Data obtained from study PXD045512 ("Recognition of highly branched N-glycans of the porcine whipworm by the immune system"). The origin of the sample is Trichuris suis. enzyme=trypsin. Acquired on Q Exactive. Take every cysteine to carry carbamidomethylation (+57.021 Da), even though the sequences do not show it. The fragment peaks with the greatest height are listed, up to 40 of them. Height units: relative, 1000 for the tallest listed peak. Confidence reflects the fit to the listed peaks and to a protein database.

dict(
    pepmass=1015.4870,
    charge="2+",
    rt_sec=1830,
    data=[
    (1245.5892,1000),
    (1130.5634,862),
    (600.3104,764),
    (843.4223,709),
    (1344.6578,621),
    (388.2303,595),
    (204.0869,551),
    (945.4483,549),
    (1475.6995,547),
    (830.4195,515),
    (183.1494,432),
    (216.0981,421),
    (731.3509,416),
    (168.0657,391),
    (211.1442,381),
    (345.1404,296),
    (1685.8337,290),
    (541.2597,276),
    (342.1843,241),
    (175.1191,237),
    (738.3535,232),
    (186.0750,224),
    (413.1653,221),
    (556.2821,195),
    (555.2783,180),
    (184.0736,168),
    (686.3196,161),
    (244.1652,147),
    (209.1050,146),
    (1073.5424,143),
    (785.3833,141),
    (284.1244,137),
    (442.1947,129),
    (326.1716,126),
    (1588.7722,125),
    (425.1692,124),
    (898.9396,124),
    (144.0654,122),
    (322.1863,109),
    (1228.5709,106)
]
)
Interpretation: TNEPIMVDGKDVMPDVNR (confidence 99%)
Matched intensity: 80%
Protein match: Glucose-6-phosphate isomerase (M513_06373, A0A085M671)
Protein positions: 258-275
Measured neutral mass: 2028.959 Da
Peak identities:
| m/z | ion |
|---|---|
| 175.12 | y1 |
| 183.15 | internal-PI-CO |
| 211.14 | internal-PI |
| 216.10 | b2 |
| 342.18 | internal-PIM |
| 345.14 | b3 |
| 388.23 | y3 |
| 425.17 | b4-NH3 |
| 442.19 | b4 |
| 555.28 | b5 |
| 556.28 | internal-PIMVD |
| 600.31 | y5 |
| 686.32 | b6 |
| 731.35 | y6 |
| 738.35 | y13(2+) |
| 785.38 | b7 |
| 830.42 | y7 |
| 843.42 | y15(2+) |
| 898.94 | y16-H2O(2+) |
| 945.45 | y8 |
| 1073.54 | y9 |
| 1130.56 | y10 |
| 1228.57 | y11-NH3 |
| 1245.59 | y11 |
| 1344.66 | y12 |
| 1475.70 | y13 |
| 1588.77 | y14 |
| 1685.83 | y15 |